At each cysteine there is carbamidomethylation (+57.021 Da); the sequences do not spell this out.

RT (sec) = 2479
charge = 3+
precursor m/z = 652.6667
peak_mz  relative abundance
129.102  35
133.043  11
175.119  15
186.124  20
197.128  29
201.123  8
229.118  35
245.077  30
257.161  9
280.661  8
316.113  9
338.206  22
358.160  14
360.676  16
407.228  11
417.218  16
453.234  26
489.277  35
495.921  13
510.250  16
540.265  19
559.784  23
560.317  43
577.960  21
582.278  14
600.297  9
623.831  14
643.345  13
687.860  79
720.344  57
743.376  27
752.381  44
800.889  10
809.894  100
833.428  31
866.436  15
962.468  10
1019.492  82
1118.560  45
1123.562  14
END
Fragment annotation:
| m/z | ion |
|---|---|
| 175.12 | y(1) |
| 489.28 | y(4) |
| 560.32 | y(5) |
| 280.66 | y(5)++ |
| 720.34 | y(6) |
| 360.68 | y(6)++ |
| 833.43 | y(7) |
| 417.22 | y(7)++ |
| 962.47 | y(8) |
| 1019.49 | y(9) |
| 510.25 | y(9)++ |
| 1118.56 | y(10) |
| 559.78 | y(10)++ |
| 623.83 | y(11)++ |
| 687.86 | y(13)++ |
| 752.38 | y(14)++ |
| 809.89 | y(15)++ |
| 540.27 | y(15)+++ |
| 866.44 | y(16)++ |
| 577.96 | y(16)+++ |
| 338.21 | b(3) |
| 453.23 | b(4) |
| 582.28 | b(5) |
| 1123.56 | b(11) |
| 743.38 | y(14)-H2O++ |
| 800.89 | y(15)-H2O++ |
| 197.13 | a(2) |
| 186.12 | int GK |
| 201.12 | int LD-CO |
| 229.12 | int LD |
| 245.08 | int DE |
| 257.16 | int AGK |
| 316.11 | int DEA |
| 358.16 | int LDE |
| 133.04 | imm C(cam) |
Proposed peptide: [-17.0265]-QILDEAGKVGELCAGKER
Confidence in the match: 0.99
Lower-ranked matches: n/a
Theoretical neutral mass: 1954.9782 Da | Mass error: +0.0 ppm | Bond coverage: 13 of 17 | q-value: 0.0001 | Protein match: Vinculin (VCL, P18206) | Species: Homo sapiens

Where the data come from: The analysed material came from Homo sapiens. Sample conditions: material: right atrium biopsy; clinical group: mitral valve regurgitation; fraction: 8. Proteolysis: trypsin. Spectra were acquired by HCD fragmentation; the instrument was Q Exactive.